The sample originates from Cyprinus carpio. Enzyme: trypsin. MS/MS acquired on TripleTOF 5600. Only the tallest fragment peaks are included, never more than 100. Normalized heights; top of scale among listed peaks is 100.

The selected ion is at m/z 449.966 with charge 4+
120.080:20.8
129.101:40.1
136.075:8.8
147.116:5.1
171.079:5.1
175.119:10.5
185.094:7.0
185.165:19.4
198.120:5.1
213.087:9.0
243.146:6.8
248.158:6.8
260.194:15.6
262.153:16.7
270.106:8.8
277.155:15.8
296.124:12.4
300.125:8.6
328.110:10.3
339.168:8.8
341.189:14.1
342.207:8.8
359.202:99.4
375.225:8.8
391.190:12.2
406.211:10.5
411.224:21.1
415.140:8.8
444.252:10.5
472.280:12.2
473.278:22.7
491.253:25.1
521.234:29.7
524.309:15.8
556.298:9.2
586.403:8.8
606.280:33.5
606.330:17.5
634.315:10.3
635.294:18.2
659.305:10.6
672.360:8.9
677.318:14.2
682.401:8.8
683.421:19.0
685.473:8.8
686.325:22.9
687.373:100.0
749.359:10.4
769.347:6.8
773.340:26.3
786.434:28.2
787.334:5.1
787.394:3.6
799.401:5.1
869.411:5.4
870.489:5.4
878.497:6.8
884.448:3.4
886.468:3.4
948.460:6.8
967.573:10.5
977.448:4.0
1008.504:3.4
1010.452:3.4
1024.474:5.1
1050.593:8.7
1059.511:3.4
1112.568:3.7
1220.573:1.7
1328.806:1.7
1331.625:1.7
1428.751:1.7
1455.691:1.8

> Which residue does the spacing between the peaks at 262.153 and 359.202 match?
Spacing 97.049 -> proline (P), residue mass 97.053.

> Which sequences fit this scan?
GGKYDLDFKSPDDPSR
Assignment confidence: 0.99

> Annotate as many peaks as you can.
175.119  y1
262.153  y2
359.202  y3
773.340  y7
243.146  b3
406.211  b4
521.234  b5
634.315  b6
749.359  b7
341.189  y3-H2O
769.347  y13-NH3^2
120.080  immonium F
136.075  immonium Y

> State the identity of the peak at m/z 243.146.
At m/z 243.146 the ion is b3, which denotes the first 3 residues (GGK), charge 1+.

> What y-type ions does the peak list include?
y1, y2, y3 and y7.